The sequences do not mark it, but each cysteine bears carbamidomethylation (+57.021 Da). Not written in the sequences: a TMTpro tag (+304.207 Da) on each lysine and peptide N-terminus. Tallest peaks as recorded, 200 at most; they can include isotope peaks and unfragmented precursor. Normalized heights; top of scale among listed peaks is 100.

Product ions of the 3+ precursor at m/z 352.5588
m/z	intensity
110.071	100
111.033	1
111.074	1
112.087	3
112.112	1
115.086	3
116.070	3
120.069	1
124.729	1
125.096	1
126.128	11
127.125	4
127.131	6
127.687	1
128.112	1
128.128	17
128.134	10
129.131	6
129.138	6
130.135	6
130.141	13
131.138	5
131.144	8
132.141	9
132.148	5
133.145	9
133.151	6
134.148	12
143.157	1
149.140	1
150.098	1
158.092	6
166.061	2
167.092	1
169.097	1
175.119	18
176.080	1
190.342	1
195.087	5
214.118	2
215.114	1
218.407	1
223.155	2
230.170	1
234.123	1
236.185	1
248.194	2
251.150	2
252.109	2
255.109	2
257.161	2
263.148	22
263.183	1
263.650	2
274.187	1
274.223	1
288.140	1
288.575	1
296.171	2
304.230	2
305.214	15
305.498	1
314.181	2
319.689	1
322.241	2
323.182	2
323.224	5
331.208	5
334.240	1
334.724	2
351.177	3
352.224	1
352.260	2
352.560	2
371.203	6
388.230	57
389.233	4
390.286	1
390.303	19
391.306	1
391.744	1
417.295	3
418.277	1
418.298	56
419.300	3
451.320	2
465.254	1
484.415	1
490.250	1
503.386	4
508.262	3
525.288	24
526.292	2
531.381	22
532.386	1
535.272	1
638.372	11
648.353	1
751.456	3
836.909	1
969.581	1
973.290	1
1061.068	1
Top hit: LIHGGVR
Est. probability: 0.99
Other contenders: -
Modified residues: only the fixed ones
Explained intensity: 89%
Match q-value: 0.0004
Source protein: Glycerol-3-phosphate dehydrogenase, mitochondrial (GPD2, P43304)
Position in protein: 114-120
Species: Homo sapiens
Observed mass: 1054.655 Da
Order not fixed by the main ion series: none
Assignments: 175.12 y1, 274.19 y2, 331.21 y3, 388.23 y4, 525.29 y5, 263.15 y5^2+, 638.37 y6, 319.69 y6^2+, 418.30 b1, 531.38 b2, 334.72 b3^2+, 391.74 b5^2+, 158.09 y1-NH3, 257.16 y2-NH3, 314.18 y3-NH3, 371.20 y4-NH3, 508.26 y5-NH3, 390.30 a1, 503.39 a2, 352.56 precursor^3+, 167.09 int. HG-CO, 195.09 int. HG, 214.12 int. GGV, 223.16 int. IH-CO, 251.15 int. IH, 252.11 int. HGG, 351.18 int. HGGV, 110.07 H immonium, 112.09 R-NH3 immonium, 305.21 whole tag, 126.13 reporter, 127.13 reporter, 127.13 reporter, 128.13 reporter, 128.13 reporter, 129.13 reporter, 129.14 reporter, 130.14 reporter, 130.14 reporter, 131.14 reporter, 131.14 reporter, 132.14 reporter, 132.15 reporter, 133.15 reporter, 133.15 reporter, 134.15 reporter, 111.07 H immonium 13C, 263.65 y5^2+ 13C, 389.23 y4 13C, 391.31 a1 13C, 419.30 b1 13C, 526.29 y5 13C, 532.39 b2 13C

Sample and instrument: The sample material stems from Homo sapiens. The digest was prepared with trypsin. Note that the data were acquired on Orbitrap Exploris 480 with HCD fragmentation.